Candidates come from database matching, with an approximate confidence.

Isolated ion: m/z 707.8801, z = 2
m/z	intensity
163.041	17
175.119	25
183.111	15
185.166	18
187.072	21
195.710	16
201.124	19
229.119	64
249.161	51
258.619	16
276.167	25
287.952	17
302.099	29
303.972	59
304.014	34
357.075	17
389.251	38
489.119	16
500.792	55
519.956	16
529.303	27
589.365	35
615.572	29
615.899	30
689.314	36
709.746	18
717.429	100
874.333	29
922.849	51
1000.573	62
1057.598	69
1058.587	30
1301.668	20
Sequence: LDEGPSVQTVLTR [near certain, 99%]
Molecular formula: C60H103N17O22
Theoretical neutral mass: 1413.7464 Da
Mass error: -0.5 ppm
Intensity explained: 53%
Bonds covered: 9 of 12
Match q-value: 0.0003
Protein's organism: Danio rerio
Interpreted peaks: 175.119 y1 | 276.167 y2 | 389.251 y3 | 589.365 y5 | 717.429 y6 | 1000.573 y9 | 500.792 y9^2 | 1057.598 y10 | 529.303 y10^2 | 1301.668 y12 | 229.119 b2 | 201.124 a2 | 187.072 internal EG | 302.099 internal DEG

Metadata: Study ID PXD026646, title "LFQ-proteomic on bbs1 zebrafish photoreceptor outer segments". In terms of species, the sample is from Danio rerio. Sample conditions: material: photoreceptor outer segments (retina); genotype: bbs1 knockout; time: adult, 5 months; extract: sucrose gradient enriched outer segments. Protease for the digest: trypsin. Instrument: Q Exactive HF (fragmentation by HCD).